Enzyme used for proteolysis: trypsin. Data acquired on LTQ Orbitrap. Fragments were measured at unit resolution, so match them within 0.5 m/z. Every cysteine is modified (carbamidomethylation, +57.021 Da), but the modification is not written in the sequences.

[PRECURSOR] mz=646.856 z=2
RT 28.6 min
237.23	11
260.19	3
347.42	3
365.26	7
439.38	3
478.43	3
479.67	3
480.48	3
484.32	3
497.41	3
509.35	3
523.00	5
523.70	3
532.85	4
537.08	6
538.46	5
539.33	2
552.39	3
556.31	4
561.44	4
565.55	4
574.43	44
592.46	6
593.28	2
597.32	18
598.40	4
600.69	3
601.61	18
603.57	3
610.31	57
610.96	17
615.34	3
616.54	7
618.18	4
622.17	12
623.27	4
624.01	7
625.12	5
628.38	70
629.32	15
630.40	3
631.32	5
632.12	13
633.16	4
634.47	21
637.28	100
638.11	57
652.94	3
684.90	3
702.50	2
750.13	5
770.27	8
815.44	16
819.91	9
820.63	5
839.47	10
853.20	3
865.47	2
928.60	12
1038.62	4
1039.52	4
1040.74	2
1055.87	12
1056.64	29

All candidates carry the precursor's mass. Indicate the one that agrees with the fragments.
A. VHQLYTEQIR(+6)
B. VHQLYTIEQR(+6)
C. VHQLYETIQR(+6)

C, namely VHQLYETIQR(+6). Matching the b and y ions to the spectrum gives 8 for A, 8 for B and 10 for C.

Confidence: 99%
Fragment ions: y8 (1056.64) | y5-H2O (634.47) | y9²⁺ (597.32) | y6 (815.44) | y7 (928.60) | b2 (237.23) | b3 (365.26) | y8-H2O (1038.62) | b4 (478.43)